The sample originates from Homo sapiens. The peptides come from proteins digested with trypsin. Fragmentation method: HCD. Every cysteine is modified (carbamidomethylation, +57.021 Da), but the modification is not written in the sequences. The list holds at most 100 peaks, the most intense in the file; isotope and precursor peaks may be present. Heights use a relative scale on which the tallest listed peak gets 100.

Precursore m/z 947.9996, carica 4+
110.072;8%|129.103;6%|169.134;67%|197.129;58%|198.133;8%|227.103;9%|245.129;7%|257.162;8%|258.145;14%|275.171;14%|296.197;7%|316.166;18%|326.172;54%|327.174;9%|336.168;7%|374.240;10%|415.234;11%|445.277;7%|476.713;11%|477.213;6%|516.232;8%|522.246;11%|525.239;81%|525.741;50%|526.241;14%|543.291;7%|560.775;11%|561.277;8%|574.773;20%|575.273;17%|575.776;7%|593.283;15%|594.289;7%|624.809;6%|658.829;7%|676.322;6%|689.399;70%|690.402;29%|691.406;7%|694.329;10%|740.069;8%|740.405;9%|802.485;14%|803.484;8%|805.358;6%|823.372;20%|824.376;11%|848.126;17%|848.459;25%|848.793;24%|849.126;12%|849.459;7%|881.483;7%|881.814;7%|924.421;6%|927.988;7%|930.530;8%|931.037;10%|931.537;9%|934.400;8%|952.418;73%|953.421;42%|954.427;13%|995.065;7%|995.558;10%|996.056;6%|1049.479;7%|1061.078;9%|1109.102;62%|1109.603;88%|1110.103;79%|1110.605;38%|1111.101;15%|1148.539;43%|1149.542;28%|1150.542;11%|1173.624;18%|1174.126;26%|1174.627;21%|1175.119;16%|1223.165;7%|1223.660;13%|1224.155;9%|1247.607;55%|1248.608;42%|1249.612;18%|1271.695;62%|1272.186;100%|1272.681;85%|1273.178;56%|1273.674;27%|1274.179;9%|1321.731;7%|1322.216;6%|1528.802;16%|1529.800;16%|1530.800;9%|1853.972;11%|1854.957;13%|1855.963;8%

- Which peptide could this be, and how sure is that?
  PTHWATEEPVVPVEPMESMLRPFNLVIPFAVQK [99%]

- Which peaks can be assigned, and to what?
  y2 (275.171), y3 (374.240), y4 (445.277), y6 (689.399), y7 (802.485), y16++ (930.530), y19++ (1109.102), y20++ (1173.624), y21++ (1223.165), y22++ (1271.695), y22+++ (848.126), b3 (336.168), b4 (522.246), b5 (593.283), b6 (694.329), b7 (823.372), b8 (952.418), b8++ (476.713), b9 (1049.479), b9++ (525.239), b10 (1148.539), b10++ (574.773), b11 (1247.607), y1-H2O (129.103), y2-H2O (257.162), y2-NH3 (258.145), b6-H2O (676.322), b7-H2O (805.358), b8-H2O (934.400), b9-H2O++ (516.232), a8 (924.421), int PV-CO (169.134), int PV (197.129), int EP (227.103), int PF (245.129), int PVV (296.197), int PFA (316.166), int EPV (326.172), int PFAV (415.234), int PFAVQ (543.291), immonium H (110.072), int PV iso1 (198.133), int EPV iso1 (327.174), b8++ iso1 (477.213), b9++ iso1 (525.741), b9++ iso2 (526.241), b10++ iso1 (575.273), b10++ iso2 (575.776), b5 iso1 (594.289), y6 iso1 (690.402), y6 iso2 (691.406), y7 iso1 (803.484), b7 iso1 (824.376), y22+++ iso1 (848.459), y22+++ iso2 (848.793), y22+++ iso3 (849.126), y16++ iso1 (931.037), y16++ iso2 (931.537), b8 iso1 (953.421), b8 iso2 (954.427), y19++ iso1 (1109.603), y19++ iso2 (1110.103), y19++ iso3 (1110.605), b10 iso1 (1149.542), b10 iso2 (1150.542), y20++ iso1 (1174.126), y20++ iso2 (1174.627), y20++ iso3 (1175.119), y21++ iso1 (1223.660), y21++ iso2 (1224.155), b11 iso1 (1248.608), b11 iso2 (1249.612), y22++ iso1 (1272.186), y22++ iso2 (1272.681), y22++ iso3 (1273.178)

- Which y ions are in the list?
  y2, y3, y4, y6, y7, y16, y19, y20, y21 and y22.

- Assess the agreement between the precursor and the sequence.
  Taking 947.9940 as the calculated m/z, the error equals +5.9 ppm.